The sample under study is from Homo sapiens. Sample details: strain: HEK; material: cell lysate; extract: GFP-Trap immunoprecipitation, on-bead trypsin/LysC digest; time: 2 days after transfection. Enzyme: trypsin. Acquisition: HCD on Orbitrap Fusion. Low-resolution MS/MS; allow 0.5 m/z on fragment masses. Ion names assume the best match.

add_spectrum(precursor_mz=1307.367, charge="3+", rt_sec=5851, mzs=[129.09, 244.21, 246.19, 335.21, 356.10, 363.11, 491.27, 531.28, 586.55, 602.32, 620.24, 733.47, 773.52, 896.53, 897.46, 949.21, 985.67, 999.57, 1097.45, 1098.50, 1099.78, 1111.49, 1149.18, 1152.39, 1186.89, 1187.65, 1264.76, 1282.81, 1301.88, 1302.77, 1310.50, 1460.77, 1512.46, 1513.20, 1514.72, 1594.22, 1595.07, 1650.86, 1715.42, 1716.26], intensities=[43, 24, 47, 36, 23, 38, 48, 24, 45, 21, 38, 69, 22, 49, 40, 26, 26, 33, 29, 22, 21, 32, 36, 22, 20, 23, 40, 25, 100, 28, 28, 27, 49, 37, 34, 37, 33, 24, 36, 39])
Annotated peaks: 246.19 y(2) +KV, 531.28 y(5) +GLD, 773.52 y(7) +EL, 999.57 y(9) +PE, 1187.65 y(11) +ST, 1512.46 y(27)^2, 1594.22 y(28)^2 +Y, 1650.86 y(29)^2 +I, 1264.76 y(33)^3, 129.09 b(2) +AG, 363.11 b(4) +PH, 491.27 b(5) +K, 620.24 b(6) +E, 733.47 b(7) +I, 896.53 b(8) +Y, 1310.50 b(23)^2, 1460.77 b(26)^2 +IST, 602.32 b(6)-H2O, 1152.39 b(20)-NH3^2, 335.21 a(4)
Sequence: AGPHKEIYPYVIQELRPTLNELGISTPEELGLDKV at M+1, probability 70%; or AGPHKEIYPYVIQELRPTLN(deam)ELGISTPEELGLDKV, probability 10%; or AGPHKEIYPYVIQ(deam)ELRPTLNELGISTPEELGLDKV, probability 5%
From protein: Cytochrome c oxidase subunit 5A, mitochondrial (COX5A, P20674)